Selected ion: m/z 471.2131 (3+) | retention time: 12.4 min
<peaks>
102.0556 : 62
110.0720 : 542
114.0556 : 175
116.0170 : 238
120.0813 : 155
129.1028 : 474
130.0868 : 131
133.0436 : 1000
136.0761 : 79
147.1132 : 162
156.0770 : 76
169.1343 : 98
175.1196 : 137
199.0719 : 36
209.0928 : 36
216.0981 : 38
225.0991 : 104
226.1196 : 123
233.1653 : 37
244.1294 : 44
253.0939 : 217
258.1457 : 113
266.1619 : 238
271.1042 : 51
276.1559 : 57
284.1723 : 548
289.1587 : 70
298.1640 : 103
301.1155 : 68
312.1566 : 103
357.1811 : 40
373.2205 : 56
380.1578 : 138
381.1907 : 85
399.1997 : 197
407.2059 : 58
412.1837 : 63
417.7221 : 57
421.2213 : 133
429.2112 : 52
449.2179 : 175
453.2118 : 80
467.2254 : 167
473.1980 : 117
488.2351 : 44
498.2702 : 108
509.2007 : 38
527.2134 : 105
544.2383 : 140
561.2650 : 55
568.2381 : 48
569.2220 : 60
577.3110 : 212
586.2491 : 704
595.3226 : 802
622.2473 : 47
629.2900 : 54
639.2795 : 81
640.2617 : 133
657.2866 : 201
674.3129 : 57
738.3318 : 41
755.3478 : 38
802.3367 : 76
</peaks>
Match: (+42.01)-ADKNDAC(+57.02)PVDHK
Reliability: 0.99
Mods: acetylation on the N-terminus and carbamidomethylation on C7
Chemical formula: C57H90N18O22S
Error: -1.6 ppm
Peak annotations:
<peaks>
102.0556 : 62 <n/a>
110.0720 : 542 <imm(H)>
114.0556 : 175 <b1>
116.0170 : 238 <n/a>
120.0813 : 155 <n/a>
129.1028 : 474 <y1-H2O>
130.0868 : 131 <y1-NH3>
133.0436 : 1000 <imm(C(cam))>
136.0761 : 79 <n/a>
147.1132 : 162 <y1>
156.0770 : 76 <n/a>
169.1343 : 98 <n/a>
175.1196 : 137 <n/a>
199.0719 : 36 <n/a>
209.0928 : 36 <n/a>
216.0981 : 38 <n/a>
225.0991 : 104 <internal-DH-CO>
226.1196 : 123 <n/a>
233.1653 : 37 <n/a>
244.1294 : 44 <internal-DK>
253.0939 : 217 <internal-DH>
258.1457 : 113 <n/a>
266.1619 : 238 <y2-H2O>
271.1042 : 51 <n/a>
276.1559 : 57 <n/a>
284.1723 : 548 <y2>
289.1587 : 70 <y5-H2O++>
298.1640 : 103 <y5++>
301.1155 : 68 <internal-NDA>
312.1566 : 103 <internal-PVD>
357.1811 : 40 <b3>
373.2205 : 56 <n/a>
380.1578 : 138 <n/a>
381.1907 : 85 <y3-H2O>
399.1997 : 197 <y3>
407.2059 : 58 <n/a>
412.1837 : 63 <n/a>
417.7221 : 57 <n/a>
421.2213 : 133 <n/a>
429.2112 : 52 <internal-KNDA>
449.2179 : 175 <internal-PVDH>
453.2118 : 80 <b4-H2O>
467.2254 : 167 <n/a>
473.1980 : 117 <internal-DKND>
488.2351 : 44 <n/a>
498.2702 : 108 <y4>
509.2007 : 38 <n/a>
527.2134 : 105 <n/a>
544.2383 : 140 <n/a>
561.2650 : 55 <n/a>
568.2381 : 48 <b5-H2O>
569.2220 : 60 <b5-NH3>
577.3110 : 212 <y5-H2O>
586.2491 : 704 <b5>
595.3226 : 802 <y5>
622.2473 : 47 <n/a>
629.2900 : 54 <a6>
639.2795 : 81 <b6-H2O>
640.2617 : 133 <b6-NH3>
657.2866 : 201 <b6>
674.3129 : 57 <n/a>
738.3318 : 41 <y6-NH3>
755.3478 : 38 <y6>
802.3367 : 76 <n/a>
</peaks>

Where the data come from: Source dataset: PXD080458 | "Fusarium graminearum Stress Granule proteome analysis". The specimen is from Fusarium graminearum. Recorded for this sample: extract: stress granule-enriched fraction. The digest was prepared with trypsin. The measurements were made on Q Exactive.